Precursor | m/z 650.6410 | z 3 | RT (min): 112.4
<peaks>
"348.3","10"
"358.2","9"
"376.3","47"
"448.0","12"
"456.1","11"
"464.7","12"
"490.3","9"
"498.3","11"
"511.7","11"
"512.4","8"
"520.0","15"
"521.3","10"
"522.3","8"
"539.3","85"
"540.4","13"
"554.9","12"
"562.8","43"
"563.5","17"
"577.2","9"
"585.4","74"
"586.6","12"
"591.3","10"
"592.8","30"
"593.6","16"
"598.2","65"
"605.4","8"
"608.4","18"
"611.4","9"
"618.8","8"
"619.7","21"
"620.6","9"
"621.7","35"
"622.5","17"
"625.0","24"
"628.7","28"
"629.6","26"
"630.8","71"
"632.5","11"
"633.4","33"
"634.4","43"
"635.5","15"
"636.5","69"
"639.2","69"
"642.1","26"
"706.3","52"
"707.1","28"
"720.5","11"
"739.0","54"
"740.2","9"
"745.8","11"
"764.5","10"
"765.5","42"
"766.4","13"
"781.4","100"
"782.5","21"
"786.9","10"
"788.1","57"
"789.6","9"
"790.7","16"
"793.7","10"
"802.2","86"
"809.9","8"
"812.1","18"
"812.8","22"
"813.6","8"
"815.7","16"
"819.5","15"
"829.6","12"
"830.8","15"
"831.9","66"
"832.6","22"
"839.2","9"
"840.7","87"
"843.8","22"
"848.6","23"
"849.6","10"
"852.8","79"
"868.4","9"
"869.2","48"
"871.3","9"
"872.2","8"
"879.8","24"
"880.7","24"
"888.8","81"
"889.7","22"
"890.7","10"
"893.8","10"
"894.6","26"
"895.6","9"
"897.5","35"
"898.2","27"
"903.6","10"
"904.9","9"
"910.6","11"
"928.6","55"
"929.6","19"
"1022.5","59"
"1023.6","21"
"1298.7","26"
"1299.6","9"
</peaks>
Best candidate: [Carbamyl]-MPHNLEEQFEIYTQK 70%
Observed mass: 1948.901 Da
Peak labels:
y6: 781.4
y4: 539.3
y14 2+: 888.8
b9 2+: 585.4
b5: 636.5
b8: 1022.5
b12 2+: 788.1
y7: 928.6
b11 2+: 706.3
y3: 376.3
b6: 765.5
b10: 1298.7
y6 isotope: 782.5
b8 isotope: 1023.6
y7 isotope: 929.6
a5: 608.4
b6 isotope: 766.4
y4 isotope: 540.4
b7 2+: 448.0
b8 2+: 511.7
y6-NH3: 764.5
y4-H2O: 521.3
b10 isotope: 1299.6

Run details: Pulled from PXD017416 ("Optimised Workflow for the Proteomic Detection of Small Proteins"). Species sampled: Bacillus subtilis subsp. subtilis str. 168. Experimental condition: strain: 168 trp+; material: cells; extract: Lys-C digest; method: LTQ Orbitrap Elite, CID. Fragmentation method: CID. Fragments were measured at unit resolution, so match them within 0.5 m/z.